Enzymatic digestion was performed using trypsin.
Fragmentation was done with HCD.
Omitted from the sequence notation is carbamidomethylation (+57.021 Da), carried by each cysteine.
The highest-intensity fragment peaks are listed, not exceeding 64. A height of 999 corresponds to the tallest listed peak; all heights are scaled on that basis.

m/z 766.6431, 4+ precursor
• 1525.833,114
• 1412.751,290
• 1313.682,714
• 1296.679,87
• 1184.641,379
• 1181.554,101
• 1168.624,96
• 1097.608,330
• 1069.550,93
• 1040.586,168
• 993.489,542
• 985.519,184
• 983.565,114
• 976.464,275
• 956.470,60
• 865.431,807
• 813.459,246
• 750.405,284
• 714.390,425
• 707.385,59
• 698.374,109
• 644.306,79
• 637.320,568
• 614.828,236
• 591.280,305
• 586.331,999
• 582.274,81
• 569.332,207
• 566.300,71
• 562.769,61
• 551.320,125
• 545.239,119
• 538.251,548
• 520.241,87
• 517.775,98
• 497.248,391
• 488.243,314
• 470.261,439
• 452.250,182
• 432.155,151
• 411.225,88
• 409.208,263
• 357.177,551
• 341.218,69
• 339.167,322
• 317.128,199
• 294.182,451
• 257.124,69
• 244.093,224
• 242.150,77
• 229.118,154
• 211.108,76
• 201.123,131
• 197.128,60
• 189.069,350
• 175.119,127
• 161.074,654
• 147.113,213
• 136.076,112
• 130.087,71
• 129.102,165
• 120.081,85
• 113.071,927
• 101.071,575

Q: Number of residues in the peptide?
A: 27 amino acid residues.

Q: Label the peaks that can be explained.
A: 147.11 y1 +K; 294.18 y2 +F; 409.21 y3 +D; 538.25 y4 +E; 637.32 y5 +V; 750.41 y6 +L; 865.43 y7 +D; 993.49 y8 +Q; 497.25 y8++; 562.77 y9++ +M; 242.15 b2 +QL; 357.18 b3 +D; 129.10 y1-H2O; 130.09 y1-NH3; 520.24 y4-H2O; 976.46 y8-NH3; 488.24 y8-H2O++; 339.17 b3-H2O; 101.07 a1; 201.12 int(SL); 229.12 int(LD); 244.09 int(QD); 120.08 Imm-F

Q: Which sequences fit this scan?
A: QLDSLLGERGNLEGELKSMQDLVEDFK
Confidence: 85%
Alternative assignments: -

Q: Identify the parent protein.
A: Keratin, type II cytoskeletal 2 oral (KRT76, Q01546), residues 244 to 270.

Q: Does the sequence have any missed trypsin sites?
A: 2: after R9 and K17.

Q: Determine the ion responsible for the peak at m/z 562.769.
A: At m/z 562.769: y9++, corresponding to the last 9 residues (MQDLVEDFK), charge 2+.

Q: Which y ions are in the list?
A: y1, y2, y3, y4, y5, y6, y7, y8 and y9.